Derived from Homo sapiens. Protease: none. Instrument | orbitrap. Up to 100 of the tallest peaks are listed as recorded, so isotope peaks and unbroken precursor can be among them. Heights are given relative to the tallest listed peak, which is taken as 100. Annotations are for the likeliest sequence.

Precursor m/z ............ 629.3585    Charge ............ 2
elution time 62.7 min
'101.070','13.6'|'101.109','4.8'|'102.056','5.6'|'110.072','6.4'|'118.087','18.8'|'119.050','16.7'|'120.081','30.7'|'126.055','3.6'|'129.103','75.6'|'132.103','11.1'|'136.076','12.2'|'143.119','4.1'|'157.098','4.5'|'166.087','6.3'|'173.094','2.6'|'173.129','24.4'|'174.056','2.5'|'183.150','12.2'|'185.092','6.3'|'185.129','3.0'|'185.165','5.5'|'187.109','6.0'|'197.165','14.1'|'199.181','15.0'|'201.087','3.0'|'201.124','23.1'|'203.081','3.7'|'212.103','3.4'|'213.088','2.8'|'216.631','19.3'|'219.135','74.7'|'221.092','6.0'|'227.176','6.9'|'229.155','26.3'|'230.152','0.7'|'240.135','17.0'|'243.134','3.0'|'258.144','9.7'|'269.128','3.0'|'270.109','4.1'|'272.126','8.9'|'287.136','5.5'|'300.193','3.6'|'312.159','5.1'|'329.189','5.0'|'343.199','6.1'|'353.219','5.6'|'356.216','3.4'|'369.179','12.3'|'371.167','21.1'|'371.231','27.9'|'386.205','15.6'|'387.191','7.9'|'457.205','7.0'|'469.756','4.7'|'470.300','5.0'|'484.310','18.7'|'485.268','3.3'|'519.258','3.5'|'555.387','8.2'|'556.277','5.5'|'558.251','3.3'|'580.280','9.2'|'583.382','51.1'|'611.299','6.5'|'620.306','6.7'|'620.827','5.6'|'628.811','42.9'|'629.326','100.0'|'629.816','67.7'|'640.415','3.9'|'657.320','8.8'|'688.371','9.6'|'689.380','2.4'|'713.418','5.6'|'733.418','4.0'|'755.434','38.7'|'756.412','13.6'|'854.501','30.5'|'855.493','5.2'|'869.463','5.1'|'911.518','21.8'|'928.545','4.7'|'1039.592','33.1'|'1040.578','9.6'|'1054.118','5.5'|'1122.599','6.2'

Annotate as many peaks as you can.
118.087,y1 +V
219.135,y2 +T
258.144,b2 +KE
371.231,b3 +I
484.310,b4 +L
583.382,b5 +V
640.415,b6 +G
755.434,b7 +D
854.501,b8 +V
911.518,b9 +G
1039.592,b10 +Q
201.124,y2-H2O
329.189,y3-H2O
386.205,y4-H2O
387.191,y4-NH3
485.268,y5-H2O
657.320,y7-H2O
869.463,y9-H2O
240.135,b2-H2O
353.219,b3-H2O
101.109,a1
230.152,a2
555.387,a5
129.103,internal VG-CO
157.098,internal VG
199.181,internal IL-CO
227.176,internal IL
243.134,internal EI
269.128,internal GQT-H2O
272.126,internal VGD
287.136,internal GQT
101.070,immonium Q
102.056,immonium E

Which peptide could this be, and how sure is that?
#1 KEILVGDVGQTV	secure, 99%

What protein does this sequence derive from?
Cofilin-1 (CFL1, P23528), residues 53 to 64.

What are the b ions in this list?
b2, b3, b4, b5, b6, b7, b8, b9 and b10.

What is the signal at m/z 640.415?
At m/z 640.415 the ion is b6, which denotes the first 6 residues (KEILVG), charge 1+.

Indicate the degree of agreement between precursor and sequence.
A theoretical m/z of 629.3561 puts the error at +3.8 ppm.